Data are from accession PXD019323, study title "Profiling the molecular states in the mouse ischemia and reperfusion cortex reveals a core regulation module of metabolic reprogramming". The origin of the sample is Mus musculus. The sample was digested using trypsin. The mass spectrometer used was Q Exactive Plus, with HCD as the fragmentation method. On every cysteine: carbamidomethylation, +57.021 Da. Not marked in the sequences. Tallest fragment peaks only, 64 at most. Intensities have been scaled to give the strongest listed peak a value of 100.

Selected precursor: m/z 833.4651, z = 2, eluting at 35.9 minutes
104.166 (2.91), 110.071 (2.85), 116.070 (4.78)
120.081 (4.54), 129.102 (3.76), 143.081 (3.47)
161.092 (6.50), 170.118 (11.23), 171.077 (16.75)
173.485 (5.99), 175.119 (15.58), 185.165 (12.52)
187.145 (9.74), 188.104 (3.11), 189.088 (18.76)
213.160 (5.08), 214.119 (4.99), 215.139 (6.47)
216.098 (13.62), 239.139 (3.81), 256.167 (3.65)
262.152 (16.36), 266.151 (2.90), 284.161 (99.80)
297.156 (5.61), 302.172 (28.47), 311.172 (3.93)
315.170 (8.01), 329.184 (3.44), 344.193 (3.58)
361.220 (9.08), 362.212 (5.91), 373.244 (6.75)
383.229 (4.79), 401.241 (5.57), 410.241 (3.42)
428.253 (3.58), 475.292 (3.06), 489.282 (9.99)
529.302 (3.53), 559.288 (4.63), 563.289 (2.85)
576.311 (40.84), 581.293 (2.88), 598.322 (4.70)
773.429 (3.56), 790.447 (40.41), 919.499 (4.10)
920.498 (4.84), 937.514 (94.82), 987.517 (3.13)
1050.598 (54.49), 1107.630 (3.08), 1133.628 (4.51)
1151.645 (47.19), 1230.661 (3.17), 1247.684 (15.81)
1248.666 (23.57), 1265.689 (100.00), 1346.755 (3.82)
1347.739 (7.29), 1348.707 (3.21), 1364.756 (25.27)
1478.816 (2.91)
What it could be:
- STLVNTLFK(+86.04)SQVSR 90%
Precursor mass error: +3.5 ppm; Matched intensity: 91%; Protein match: Neuronal-specific septin-3 (Septin3, Q9Z1S5); Species: Mus musculus; Observed mass: 1664.916 Da; Order not shown by the fragments: S1-T2
Ion assignments:
* 1265.689 = y10
* 284.161 = b3-H2O
* 937.514 = y7
* 1050.598 = y8
* 1151.645 = y9
* 576.311 = y5
* 790.447 = y6
* 302.172 = b3
* 1364.756 = y11
* 1248.666 = y10-NH3
* 189.088 = b2
* 171.077 = b2-H2O
* 262.152 = y2
* 1247.684 = y10-H2O
* 175.119 = y1
* 216.098 = internal-NT
* 185.165 = internal-LV-CO
* 489.282 = y4
* 187.145 = internal-TL-CO
* 361.220 = y3
* 315.170 = internal-VNT
* 1347.739 = y11-NH3
* 373.244 = a4
* 161.092 = a2
* 215.139 = internal-TL
* 362.212 = internal-FK(+86.04)
* 297.156 = internal-VNT-H2O
* 401.241 = b4
* 213.160 = internal-LV
* 214.119 = internal-VN
* 383.229 = b4-H2O
* 598.322 = b6-H2O
* 559.288 = y5-NH3
* 120.081 = imm(F)
* 1133.628 = y9-H2O
* 919.499 = y7-H2O
* 311.172 = internal-NTL-H2O
* 1346.755 = y11-H2O
* 344.193 = y3-NH3
* 428.253 = internal-TLVN
* 529.302 = internal-K(+86.04)SQV
* 329.184 = internal-NTL
* 188.104 = internal-NT-CO
* 475.292 = internal-LFK(+86.04)